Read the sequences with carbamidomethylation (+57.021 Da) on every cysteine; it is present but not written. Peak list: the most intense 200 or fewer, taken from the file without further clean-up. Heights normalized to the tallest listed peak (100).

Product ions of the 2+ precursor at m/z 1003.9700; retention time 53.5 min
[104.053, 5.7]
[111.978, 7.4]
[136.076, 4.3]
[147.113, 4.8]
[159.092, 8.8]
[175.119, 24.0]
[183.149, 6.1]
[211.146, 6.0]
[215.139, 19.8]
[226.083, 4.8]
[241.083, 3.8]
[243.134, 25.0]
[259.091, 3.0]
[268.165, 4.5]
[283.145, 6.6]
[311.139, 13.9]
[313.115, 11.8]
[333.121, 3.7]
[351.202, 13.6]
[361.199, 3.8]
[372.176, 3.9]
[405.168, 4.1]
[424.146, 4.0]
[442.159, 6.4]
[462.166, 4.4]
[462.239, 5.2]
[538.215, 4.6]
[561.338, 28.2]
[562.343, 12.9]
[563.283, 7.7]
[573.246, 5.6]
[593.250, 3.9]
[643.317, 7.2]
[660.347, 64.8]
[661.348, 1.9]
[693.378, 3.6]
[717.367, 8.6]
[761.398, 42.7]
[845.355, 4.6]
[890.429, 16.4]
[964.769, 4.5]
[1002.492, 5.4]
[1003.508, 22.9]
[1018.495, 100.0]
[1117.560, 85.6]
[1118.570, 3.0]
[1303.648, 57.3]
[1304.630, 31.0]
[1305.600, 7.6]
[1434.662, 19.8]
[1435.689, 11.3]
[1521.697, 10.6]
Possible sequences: {"LEENSMWVQETPTTWR": "99%"}
Modifications: none
Molecular formula: C88H131N23O29S
Monoisotopic mass: 2005.9204 Da
Error: +2.5 ppm
Intensity explained: 68%
Backbone bonds with an ion: 14 of 15
Neutral mass: 2005.925 Da
Peak labels:
175.119 y1
361.199 y2
462.239 y3
563.283 y4
660.347 y5
761.398 y6
890.429 y7
1018.495 y8
1117.560 y9
1303.648 y10
1434.662 y11
1521.697 y12
243.134 b2
372.176 b3
573.246 b5
643.317 y5-NH3
215.139 a2
241.083 internal EE-H2O
259.091 internal EE
333.121 internal NSM
462.166 internal ENSM
104.053 imm M
159.092 imm W
661.348 y5 isotope
1118.570 y9 isotope

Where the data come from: The sample: organism: Treponema pedis; material: cell pellet. Digested with trypsin. Data were collected on Q Exactive.